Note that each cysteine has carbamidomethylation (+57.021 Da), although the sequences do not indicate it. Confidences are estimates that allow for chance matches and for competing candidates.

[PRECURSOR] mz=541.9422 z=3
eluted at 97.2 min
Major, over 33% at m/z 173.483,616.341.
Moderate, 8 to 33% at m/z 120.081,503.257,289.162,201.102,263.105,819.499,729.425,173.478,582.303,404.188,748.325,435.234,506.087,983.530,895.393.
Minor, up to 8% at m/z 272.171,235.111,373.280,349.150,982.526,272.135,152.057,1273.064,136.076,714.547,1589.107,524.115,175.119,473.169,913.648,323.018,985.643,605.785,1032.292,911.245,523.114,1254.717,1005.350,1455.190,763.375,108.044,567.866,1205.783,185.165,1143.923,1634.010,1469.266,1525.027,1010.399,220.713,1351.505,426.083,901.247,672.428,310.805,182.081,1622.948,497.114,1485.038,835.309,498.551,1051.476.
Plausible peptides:
1) YQGLGNDFILVDNR (confidence 99%)
Modifications: none | Formula: C72H110N20O23 | Calculated mass: 1622.8053 Da | Precursor mass error: -0.3 ppm | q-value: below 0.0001 | Precursor neutral mass: 1622.805 Da
Assignments:
- 175.119: y1
- 289.162: y2
- 404.188: y3
- 503.257: y4
- 616.341: y5
- 729.425: y6
- 349.150: b3
- 748.325: b7
- 895.393: b8
- 272.135: y2-NH3
- 120.081: F immonium
- 136.076: Y immonium

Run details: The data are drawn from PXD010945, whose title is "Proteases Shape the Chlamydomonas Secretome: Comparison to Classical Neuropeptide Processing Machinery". The origin of the sample is Chlamydomonas reinhardtii. Conditions of this sample: material: soluble secretome of mating gametes; extract: SDS-PAGE gel slice, tryptic digest. The digesting enzyme was trypsin. Fragmentation was carried out by HCD, with Orbitrap Fusion as the instrument.